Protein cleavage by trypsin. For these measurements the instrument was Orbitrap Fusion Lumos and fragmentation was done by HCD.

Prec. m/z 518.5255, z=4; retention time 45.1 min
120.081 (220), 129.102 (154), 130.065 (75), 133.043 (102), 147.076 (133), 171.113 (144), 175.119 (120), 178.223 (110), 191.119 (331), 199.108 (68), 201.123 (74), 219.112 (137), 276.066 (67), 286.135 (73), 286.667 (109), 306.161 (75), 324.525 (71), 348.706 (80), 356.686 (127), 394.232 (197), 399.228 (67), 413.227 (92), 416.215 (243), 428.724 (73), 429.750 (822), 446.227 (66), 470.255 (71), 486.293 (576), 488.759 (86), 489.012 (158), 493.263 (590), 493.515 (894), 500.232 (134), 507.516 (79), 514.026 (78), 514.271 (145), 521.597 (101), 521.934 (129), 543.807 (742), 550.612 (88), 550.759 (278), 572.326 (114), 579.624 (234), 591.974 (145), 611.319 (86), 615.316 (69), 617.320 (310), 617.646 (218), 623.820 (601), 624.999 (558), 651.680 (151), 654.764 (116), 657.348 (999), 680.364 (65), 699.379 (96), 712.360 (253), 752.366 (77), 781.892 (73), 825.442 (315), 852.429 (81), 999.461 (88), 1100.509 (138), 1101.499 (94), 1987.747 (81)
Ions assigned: y1 = 175.119, y5 = 572.326, y5(2+) = 286.667, y7(2+) = 394.232, y8(2+) = 429.750, y9(2+) = 486.293, y9(3+) = 324.525, y10(2+) = 543.807, y11(2+) = 623.820, y11(3+) = 416.215, y12(2+) = 680.364, y15(3+) = 591.974, y16(3+) = 624.999, y17(3+) = 657.348, y17(4+) = 493.263, b2 = 199.108, b6 = 712.360, b6(2+) = 356.686, b7 = 825.442, b7(2+) = 413.227, b9 = 1100.509, b9(2+) = 550.759, y11-NH3(2+) = 615.316, a2 = 171.113, precursor-H2O(4+) = 514.026, precursor-NH3(4+) = 514.271, int(C(+57.02)D) = 276.066, int(PVREE) = 611.319, imm. C(cam) = 133.043, y17(4+) iso1 = 493.515
Peptide: TPVREELC(+57.02)DLASKPGSRR
Match confidence: 99%
Modifications: carbamidomethylation on C8; Molecular formula: C85H147N29O29S; Calculated monoisotopic mass: 2070.0640 Da; Precursor error: +4.3 ppm; Matched intensity: 68%; Bond coverage: 11 of 17; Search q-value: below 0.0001; Observed mass: 2070.073 Da; Residues whose order the peaks leave open: R4-E6, S12-K13, P14-R17